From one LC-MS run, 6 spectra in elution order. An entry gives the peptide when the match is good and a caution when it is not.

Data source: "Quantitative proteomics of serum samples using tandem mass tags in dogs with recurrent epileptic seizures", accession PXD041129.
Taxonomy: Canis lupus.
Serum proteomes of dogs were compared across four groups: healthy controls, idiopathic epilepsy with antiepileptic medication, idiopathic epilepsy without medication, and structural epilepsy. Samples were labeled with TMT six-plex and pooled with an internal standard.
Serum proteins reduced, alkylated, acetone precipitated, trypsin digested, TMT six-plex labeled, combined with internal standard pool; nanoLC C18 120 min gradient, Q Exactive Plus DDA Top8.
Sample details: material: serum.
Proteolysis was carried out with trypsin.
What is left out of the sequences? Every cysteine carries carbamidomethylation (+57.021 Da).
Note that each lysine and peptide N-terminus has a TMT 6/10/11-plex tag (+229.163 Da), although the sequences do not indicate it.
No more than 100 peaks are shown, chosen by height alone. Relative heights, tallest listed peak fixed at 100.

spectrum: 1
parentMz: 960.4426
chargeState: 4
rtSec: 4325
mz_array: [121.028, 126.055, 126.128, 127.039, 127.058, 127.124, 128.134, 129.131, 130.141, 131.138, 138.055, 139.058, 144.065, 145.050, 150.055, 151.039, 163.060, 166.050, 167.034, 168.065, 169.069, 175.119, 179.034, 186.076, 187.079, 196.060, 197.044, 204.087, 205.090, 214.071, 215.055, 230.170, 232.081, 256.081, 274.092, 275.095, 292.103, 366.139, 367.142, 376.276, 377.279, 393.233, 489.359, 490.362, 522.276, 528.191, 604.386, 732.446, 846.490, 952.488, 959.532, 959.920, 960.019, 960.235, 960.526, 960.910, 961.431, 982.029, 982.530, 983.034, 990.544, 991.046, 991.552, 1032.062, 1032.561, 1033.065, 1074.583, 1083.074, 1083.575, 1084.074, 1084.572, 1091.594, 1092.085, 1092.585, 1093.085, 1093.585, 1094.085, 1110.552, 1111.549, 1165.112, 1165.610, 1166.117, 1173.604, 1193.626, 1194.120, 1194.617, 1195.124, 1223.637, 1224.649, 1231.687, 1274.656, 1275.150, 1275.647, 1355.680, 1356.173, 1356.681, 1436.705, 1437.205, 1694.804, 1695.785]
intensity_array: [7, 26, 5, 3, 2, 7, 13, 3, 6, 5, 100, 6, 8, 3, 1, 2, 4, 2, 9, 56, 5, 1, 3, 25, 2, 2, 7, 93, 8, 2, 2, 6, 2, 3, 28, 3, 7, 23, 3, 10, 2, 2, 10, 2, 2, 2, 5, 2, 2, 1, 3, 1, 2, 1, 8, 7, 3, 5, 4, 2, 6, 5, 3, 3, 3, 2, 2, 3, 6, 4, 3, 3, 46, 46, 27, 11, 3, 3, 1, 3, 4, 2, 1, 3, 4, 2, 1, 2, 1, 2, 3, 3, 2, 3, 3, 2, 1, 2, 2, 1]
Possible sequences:
* YEN[+1856.6556]LSAINNQDIK isolated at M+2 [90%]
Mods: an N-glycan of composition HexNAc3Hex5Fuc1NeuAc1 on N3 | Matched intensity: 80% | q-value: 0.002
Peak annotations: 376.276 is y1 | 489.359 is y2 | 604.386 is y3 | 732.446 is y4 | 846.490 is y5 | 1231.687 is y9 | 393.233 is b1 | 522.276 is b2 | 138.055 is HexNAc fragment oxonium | 144.065 is HexNAc fragment oxonium | 168.065 is HexNAc-2H2O oxonium | 186.076 is HexNAc-H2O oxonium | 204.087 is HexNAc oxonium | 274.092 is NeuAc-H2O oxonium | 292.103 is NeuAc oxonium | 366.139 is HexHexNAc oxonium | 528.191 is Hex2HexNAc oxonium | 990.544 is Y0++ | 1092.085 is Y1++ | 1165.112 is Y1+Fuc++ | 1193.626 is Y2++ | 1274.656 is Y3++ | 1355.680 is Y4++ | 1436.705 is Y5++ | 230.170 is cleaved tag | 126.128 is reporter | 127.124 is reporter | 128.134 is reporter | 129.131 is reporter | 130.141 is reporter | 131.138 is reporter | 139.058 is HexNAc fragment oxonium 13C | 169.069 is HexNAc-2H2O oxonium 13C | 187.079 is HexNAc-H2O oxonium 13C | 205.090 is HexNAc oxonium 13C | 275.095 is NeuAc-H2O oxonium 13C | 367.142 is HexHexNAc oxonium 13C | 377.279 is y1 13C | 490.362 is y2 13C | 991.046 is Y0++ 13C | 991.552 is Y0++ 13C2 | 1092.585 is Y1++ 13C | 1093.085 is Y1++ 13C2 | 1093.585 is Y1++ 13C3 | 1165.610 is Y1+Fuc++ 13C | 1166.117 is Y1+Fuc++ 13C2 | 1194.120 is Y2++ 13C | 1194.617 is Y2++ 13C2 | 1195.124 is Y2++ 13C3 | 1275.150 is Y3++ 13C | 1275.647 is Y3++ 13C2 | 1356.173 is Y4++ 13C | 1356.681 is Y4++ 13C2 | 1437.205 is Y5++ 13C

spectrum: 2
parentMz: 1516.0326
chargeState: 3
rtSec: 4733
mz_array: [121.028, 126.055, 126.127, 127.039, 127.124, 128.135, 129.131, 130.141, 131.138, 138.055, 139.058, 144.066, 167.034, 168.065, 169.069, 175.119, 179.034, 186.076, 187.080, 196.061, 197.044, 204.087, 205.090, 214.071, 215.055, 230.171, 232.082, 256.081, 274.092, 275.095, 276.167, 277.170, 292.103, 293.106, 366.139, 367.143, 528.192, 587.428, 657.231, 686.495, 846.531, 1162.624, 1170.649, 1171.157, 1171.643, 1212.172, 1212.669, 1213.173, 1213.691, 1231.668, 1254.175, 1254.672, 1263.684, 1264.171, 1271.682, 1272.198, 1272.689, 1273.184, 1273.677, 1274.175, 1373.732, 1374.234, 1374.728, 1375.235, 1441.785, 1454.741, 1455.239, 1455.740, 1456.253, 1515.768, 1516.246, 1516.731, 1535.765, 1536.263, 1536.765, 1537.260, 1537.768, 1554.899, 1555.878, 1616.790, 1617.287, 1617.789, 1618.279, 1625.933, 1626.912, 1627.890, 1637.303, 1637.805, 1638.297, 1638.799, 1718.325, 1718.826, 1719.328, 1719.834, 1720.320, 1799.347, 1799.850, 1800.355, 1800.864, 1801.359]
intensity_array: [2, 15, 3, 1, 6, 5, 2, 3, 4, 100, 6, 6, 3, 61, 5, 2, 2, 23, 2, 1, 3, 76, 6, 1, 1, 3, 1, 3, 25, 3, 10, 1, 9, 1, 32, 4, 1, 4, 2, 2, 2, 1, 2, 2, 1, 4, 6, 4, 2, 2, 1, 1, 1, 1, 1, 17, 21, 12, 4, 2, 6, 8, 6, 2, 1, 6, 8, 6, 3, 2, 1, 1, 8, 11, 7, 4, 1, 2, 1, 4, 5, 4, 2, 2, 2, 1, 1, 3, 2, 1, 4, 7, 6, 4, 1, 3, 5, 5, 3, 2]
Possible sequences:
* KVCPQCPLLAPLN[+2204.7724]DTR isolated at M+1 [90%]
Mods: an N-glycan of composition HexNAc4Hex5NeuAc2 on N13 | Matched intensity: 83% | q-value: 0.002
Peak annotations: 175.119 is y1 | 276.167 is y2 | 587.428 is b1 | 686.495 is b2 | 846.531 is b3 | 1231.668 is b6 | 1441.785 is b8 | 1554.899 is b9 | 1625.933 is b10 | 138.055 is HexNAc fragment oxonium | 144.066 is HexNAc fragment oxonium | 168.065 is HexNAc-2H2O oxonium | 186.076 is HexNAc-H2O oxonium | 204.087 is HexNAc oxonium | 274.092 is NeuAc-H2O oxonium | 292.103 is NeuAc oxonium | 366.139 is HexHexNAc oxonium | 657.231 is HexHexNAcNeuAc oxonium | 1170.649 is Y0++ | 1272.198 is Y1++ | 1373.732 is Y2++ | 1454.741 is Y3++ | 1535.765 is Y4++ | 1616.790 is Y5++ | 230.171 is cleaved tag | 126.127 is reporter | 127.124 is reporter | 128.135 is reporter | 129.131 is reporter | 130.141 is reporter | 131.138 is reporter | 139.058 is HexNAc fragment oxonium 13C | 169.069 is HexNAc-2H2O oxonium 13C | 187.080 is HexNAc-H2O oxonium 13C | 205.090 is HexNAc oxonium 13C | 275.095 is NeuAc-H2O oxonium 13C | 277.170 is y2 13C | 293.106 is NeuAc oxonium 13C | 367.143 is HexHexNAc oxonium 13C | 1171.157 is Y0++ 13C | 1272.689 is Y1++ 13C | 1273.184 is Y1++ 13C2 | 1273.677 is Y1++ 13C3 | 1374.234 is Y2++ 13C | 1374.728 is Y2++ 13C2 | 1375.235 is Y2++ 13C3 | 1455.239 is Y3++ 13C | 1455.740 is Y3++ 13C2 | 1456.253 is Y3++ 13C3 | 1536.263 is Y4++ 13C | 1536.765 is Y4++ 13C2 | 1537.260 is Y4++ 13C3 | 1617.287 is Y5++ 13C | 1617.789 is Y5++ 13C2 | 1618.279 is Y5++ 13C3

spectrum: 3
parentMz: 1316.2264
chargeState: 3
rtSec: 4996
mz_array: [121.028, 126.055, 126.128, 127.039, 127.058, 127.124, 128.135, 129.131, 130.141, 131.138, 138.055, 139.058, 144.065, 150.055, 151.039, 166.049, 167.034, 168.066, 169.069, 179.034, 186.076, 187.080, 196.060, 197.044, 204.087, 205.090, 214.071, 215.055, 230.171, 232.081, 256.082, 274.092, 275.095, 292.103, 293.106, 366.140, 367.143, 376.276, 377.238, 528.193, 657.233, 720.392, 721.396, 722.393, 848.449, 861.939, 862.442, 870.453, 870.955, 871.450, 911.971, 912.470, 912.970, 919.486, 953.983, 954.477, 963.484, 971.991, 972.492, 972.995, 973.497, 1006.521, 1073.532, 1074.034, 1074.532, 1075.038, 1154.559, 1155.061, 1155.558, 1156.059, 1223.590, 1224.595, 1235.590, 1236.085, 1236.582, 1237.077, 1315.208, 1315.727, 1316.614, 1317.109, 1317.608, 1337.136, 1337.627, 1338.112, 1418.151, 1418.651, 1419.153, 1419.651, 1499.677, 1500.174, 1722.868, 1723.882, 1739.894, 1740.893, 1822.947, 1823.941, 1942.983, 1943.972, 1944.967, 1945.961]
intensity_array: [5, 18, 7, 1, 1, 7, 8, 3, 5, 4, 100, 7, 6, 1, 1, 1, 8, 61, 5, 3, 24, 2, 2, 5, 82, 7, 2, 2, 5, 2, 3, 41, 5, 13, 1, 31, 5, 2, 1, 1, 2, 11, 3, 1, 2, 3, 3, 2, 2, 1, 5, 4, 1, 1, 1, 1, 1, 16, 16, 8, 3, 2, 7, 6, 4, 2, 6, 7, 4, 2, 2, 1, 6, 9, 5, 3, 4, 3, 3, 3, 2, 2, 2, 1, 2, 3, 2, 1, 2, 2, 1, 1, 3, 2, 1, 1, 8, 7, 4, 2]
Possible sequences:
* FGN[+2204.7724]WSAQPSCK isolated at M+2 [90%]
Mods: an N-glycan of composition HexNAc4Hex5NeuAc2 on N3 | Matched intensity: 83% | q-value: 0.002
Peak annotations: 376.276 is y1 | 720.392 is y4 | 848.449 is y5 | 919.486 is y6 | 1006.521 is y7 | 377.238 is b1 | 138.055 is HexNAc fragment oxonium | 144.065 is HexNAc fragment oxonium | 168.066 is HexNAc-2H2O oxonium | 186.076 is HexNAc-H2O oxonium | 204.087 is HexNAc oxonium | 274.092 is NeuAc-H2O oxonium | 292.103 is NeuAc oxonium | 366.140 is HexHexNAc oxonium | 528.193 is Hex2HexNAc oxonium | 657.233 is HexHexNAcNeuAc oxonium | 870.453 is Y0++ | 971.991 is Y1++ | 1073.532 is Y2++ | 1154.559 is Y3++ | 1235.590 is Y4++ | 1739.894 is Y0 | 1942.983 is Y1 | 230.171 is cleaved tag | 126.128 is reporter | 127.124 is reporter | 128.135 is reporter | 129.131 is reporter | 130.141 is reporter | 131.138 is reporter | 139.058 is HexNAc fragment oxonium 13C | 169.069 is HexNAc-2H2O oxonium 13C | 187.080 is HexNAc-H2O oxonium 13C | 205.090 is HexNAc oxonium 13C | 275.095 is NeuAc-H2O oxonium 13C | 293.106 is NeuAc oxonium 13C | 367.143 is HexHexNAc oxonium 13C | 721.396 is y4 13C | 870.955 is Y0++ 13C | 871.450 is Y0++ 13C2 | 972.492 is Y1++ 13C | 972.995 is Y1++ 13C2 | 973.497 is Y1++ 13C3 | 1074.034 is Y2++ 13C | 1074.532 is Y2++ 13C2 | 1075.038 is Y2++ 13C3 | 1155.061 is Y3++ 13C | 1155.558 is Y3++ 13C2 | 1156.059 is Y3++ 13C3 | 1236.085 is Y4++ 13C | 1236.582 is Y4++ 13C2 | 1237.077 is Y4++ 13C3 | 1740.893 is Y0 13C | 1943.972 is Y1 13C | 1944.967 is Y1 13C2 | 1945.961 is Y1 13C3

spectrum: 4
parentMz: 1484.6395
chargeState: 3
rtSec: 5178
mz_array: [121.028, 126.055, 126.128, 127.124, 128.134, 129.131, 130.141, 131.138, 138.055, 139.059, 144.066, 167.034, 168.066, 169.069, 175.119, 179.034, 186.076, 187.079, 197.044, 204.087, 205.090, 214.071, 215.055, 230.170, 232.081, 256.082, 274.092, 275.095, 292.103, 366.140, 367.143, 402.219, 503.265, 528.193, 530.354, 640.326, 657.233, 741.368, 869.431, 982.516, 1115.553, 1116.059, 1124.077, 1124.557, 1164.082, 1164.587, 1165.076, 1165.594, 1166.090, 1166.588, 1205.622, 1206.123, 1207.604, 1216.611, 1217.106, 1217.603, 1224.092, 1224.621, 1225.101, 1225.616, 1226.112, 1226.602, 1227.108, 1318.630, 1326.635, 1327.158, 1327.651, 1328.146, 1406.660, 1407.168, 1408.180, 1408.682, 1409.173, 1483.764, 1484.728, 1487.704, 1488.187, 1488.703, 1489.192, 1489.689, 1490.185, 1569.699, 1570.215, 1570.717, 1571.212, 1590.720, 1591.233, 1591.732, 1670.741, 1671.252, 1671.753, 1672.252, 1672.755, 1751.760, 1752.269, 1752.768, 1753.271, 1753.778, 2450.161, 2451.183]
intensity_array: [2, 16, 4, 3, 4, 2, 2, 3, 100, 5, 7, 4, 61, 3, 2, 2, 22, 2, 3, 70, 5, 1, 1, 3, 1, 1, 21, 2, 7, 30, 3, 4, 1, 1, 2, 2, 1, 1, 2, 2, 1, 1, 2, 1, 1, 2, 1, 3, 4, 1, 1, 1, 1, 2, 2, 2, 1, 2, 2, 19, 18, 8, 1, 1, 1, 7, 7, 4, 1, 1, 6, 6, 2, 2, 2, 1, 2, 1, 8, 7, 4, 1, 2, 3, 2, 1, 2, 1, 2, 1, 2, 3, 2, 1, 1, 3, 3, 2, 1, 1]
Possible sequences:
* GDTHTQIMQGLGFN[+2204.7724]LTER [90%]
Mods: an N-glycan of composition HexNAc4Hex5NeuAc2 on N14 | Precursor mass error: -1.7 ppm | Matched intensity: 79% | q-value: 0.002
Peak annotations: 175.119 is y1 | 402.219 is b2 | 640.326 is b4 | 869.431 is b6 | 982.516 is b7 | 138.055 is HexNAc fragment oxonium | 144.066 is HexNAc fragment oxonium | 168.066 is HexNAc-2H2O oxonium | 186.076 is HexNAc-H2O oxonium | 204.087 is HexNAc oxonium | 274.092 is NeuAc-H2O oxonium | 292.103 is NeuAc oxonium | 366.140 is HexHexNAc oxonium | 528.193 is Hex2HexNAc oxonium | 657.233 is HexHexNAcNeuAc oxonium | 1124.077 is Y0++ | 1225.616 is Y1++ | 1327.158 is Y2++ | 1408.180 is Y3++ | 1489.192 is Y4++ | 230.170 is cleaved tag | 126.128 is reporter | 127.124 is reporter | 128.134 is reporter | 129.131 is reporter | 130.141 is reporter | 131.138 is reporter | 139.059 is HexNAc fragment oxonium 13C | 169.069 is HexNAc-2H2O oxonium 13C | 187.079 is HexNAc-H2O oxonium 13C | 205.090 is HexNAc oxonium 13C | 275.095 is NeuAc-H2O oxonium 13C | 367.143 is HexHexNAc oxonium 13C | 1226.112 is Y1++ 13C | 1327.651 is Y2++ 13C | 1328.146 is Y2++ 13C2 | 1408.682 is Y3++ 13C | 1409.173 is Y3++ 13C2 | 1489.689 is Y4++ 13C | 1490.185 is Y4++ 13C2

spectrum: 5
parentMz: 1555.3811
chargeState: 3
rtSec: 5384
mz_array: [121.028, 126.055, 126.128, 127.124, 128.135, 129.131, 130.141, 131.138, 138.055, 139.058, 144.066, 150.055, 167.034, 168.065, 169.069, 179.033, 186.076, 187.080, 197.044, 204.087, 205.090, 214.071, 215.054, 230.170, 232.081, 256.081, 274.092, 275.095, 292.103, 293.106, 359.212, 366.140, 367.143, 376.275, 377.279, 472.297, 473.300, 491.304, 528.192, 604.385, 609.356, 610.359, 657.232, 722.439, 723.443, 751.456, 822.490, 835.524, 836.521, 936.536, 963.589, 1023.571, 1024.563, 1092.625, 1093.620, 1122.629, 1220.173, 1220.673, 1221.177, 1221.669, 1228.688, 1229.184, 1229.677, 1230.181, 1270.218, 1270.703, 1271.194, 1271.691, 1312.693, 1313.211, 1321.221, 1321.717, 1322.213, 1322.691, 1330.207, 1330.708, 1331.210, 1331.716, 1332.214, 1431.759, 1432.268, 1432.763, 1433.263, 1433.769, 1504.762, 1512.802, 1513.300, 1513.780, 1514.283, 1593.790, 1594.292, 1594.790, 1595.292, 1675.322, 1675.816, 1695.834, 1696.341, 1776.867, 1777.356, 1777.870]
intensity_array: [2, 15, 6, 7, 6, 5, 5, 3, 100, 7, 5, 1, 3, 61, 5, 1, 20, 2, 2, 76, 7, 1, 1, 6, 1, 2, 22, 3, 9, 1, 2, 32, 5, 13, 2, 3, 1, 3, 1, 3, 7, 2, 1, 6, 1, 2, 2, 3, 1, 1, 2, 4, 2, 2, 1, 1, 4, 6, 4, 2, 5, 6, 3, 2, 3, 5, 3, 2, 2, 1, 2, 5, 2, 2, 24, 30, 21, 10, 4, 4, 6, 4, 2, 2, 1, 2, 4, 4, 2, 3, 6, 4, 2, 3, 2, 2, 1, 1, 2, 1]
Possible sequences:
* ELHLLQEQNVSNAFLDK carrying about 2206 Da of N-glycan of unsettled composition, taking the precursor as the M+2 isotope peak [90%]
Peak annotations: 376.275 is y1 | 491.304 is y2 | 604.385 is y3 | 751.456 is y4 | 822.490 is y5 | 936.536 is y6 | 1023.571 is y7 | 1122.629 is y8 | 359.212 is b1 | 472.297 is b2 | 609.356 is b3 | 722.439 is b4 | 835.524 is b5 | 963.589 is b6 | 1092.625 is b7 | 138.055 is HexNAc fragment oxonium | 144.066 is HexNAc fragment oxonium | 168.065 is HexNAc-2H2O oxonium | 186.076 is HexNAc-H2O oxonium | 204.087 is HexNAc oxonium | 274.092 is NeuAc-H2O oxonium | 292.103 is NeuAc oxonium | 366.140 is HexHexNAc oxonium | 528.192 is Hex2HexNAc oxonium | 657.232 is HexHexNAcNeuAc oxonium | 1228.688 is Y0++ | 1431.759 is Y2++ | 230.170 is cleaved tag | 126.128 is reporter | 127.124 is reporter | 128.135 is reporter | 129.131 is reporter | 130.141 is reporter | 131.138 is reporter | 139.058 is HexNAc fragment oxonium 13C | 169.069 is HexNAc-2H2O oxonium 13C | 187.080 is HexNAc-H2O oxonium 13C | 205.090 is HexNAc oxonium 13C | 275.095 is NeuAc-H2O oxonium 13C | 293.106 is NeuAc oxonium 13C | 367.143 is HexHexNAc oxonium 13C | 377.279 is y1 13C | 473.300 is b2 13C | 610.359 is b3 13C | 723.443 is b4 13C | 836.521 is b5 13C | 1093.620 is b7 13C | 1229.184 is Y0++ 13C | 1229.677 is Y0++ 13C2 | 1230.181 is Y0++ 13C3 | 1432.268 is Y2++ 13C | 1432.763 is Y2++ 13C2 | 1433.263 is Y2++ 13C3

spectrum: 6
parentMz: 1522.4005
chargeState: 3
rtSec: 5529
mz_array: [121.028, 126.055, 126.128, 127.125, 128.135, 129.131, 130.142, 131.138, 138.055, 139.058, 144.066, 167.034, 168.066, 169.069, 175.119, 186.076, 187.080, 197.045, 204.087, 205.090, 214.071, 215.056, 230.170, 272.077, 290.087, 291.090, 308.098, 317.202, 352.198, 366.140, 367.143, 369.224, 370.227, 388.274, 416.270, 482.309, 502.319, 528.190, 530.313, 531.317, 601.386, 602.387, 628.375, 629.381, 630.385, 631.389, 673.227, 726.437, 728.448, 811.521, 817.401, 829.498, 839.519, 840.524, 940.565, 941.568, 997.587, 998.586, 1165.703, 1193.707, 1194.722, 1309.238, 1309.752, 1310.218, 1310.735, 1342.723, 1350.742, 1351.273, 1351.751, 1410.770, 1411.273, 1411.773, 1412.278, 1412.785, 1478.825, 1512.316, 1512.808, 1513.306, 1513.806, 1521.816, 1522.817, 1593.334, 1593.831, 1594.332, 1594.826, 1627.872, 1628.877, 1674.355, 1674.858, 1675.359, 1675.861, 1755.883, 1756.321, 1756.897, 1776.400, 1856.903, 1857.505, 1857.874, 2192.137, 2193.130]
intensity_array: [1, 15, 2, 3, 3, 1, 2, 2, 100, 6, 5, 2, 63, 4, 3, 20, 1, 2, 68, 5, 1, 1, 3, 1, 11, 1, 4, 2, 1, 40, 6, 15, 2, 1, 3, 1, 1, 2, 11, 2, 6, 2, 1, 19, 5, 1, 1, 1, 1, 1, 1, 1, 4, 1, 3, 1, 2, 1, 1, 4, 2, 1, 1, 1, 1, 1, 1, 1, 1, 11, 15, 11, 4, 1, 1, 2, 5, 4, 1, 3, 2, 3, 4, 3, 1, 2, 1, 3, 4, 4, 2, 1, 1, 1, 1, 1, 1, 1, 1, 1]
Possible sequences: not identified